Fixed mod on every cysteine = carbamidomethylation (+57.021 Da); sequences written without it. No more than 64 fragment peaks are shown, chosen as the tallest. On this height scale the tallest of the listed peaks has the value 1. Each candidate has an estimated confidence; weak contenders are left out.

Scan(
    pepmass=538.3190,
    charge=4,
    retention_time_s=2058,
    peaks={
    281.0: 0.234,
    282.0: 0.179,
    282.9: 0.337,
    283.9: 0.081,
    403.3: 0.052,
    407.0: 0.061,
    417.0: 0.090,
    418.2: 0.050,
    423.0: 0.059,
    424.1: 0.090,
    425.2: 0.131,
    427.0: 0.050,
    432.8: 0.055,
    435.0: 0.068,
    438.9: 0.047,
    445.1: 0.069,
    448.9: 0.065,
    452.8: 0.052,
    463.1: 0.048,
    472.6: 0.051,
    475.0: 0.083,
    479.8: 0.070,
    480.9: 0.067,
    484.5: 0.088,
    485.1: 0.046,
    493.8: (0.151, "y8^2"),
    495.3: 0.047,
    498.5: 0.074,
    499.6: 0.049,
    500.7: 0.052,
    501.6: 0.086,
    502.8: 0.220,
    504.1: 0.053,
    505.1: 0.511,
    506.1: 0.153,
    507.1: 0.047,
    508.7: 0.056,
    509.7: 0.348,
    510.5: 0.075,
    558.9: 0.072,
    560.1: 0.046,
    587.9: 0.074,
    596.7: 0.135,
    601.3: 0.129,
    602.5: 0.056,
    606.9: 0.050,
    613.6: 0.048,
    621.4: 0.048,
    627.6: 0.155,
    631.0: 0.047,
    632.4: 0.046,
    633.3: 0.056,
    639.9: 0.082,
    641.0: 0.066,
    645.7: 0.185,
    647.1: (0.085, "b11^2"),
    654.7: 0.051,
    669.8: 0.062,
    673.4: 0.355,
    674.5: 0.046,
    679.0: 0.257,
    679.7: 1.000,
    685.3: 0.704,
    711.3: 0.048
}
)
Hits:
  DTEQIKKAHLKKVLKHHP (0.90)
Calculated mass: 2149.2484 Da | Precursor error: -0.7 ppm | Protein: Zuotin (zuo1, Q9Y7I8) | Location: 112-129 | Residues the ladder does not order: D1-L10, K12-P18

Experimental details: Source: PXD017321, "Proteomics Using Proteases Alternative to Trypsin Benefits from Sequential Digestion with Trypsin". Organism(s): Schizosaccharomyces pombe OY26. Conditions of this sample: strain: oy26; material: whole cell lysate; extract: in-gel digest with AspN. The peptides result from digestion with Asp-N. Peptides were fragmented with CID and the spectra were recorded on LTQ Orbitrap Elite. Fragments were measured at unit resolution, so match them within 0.5 m/z.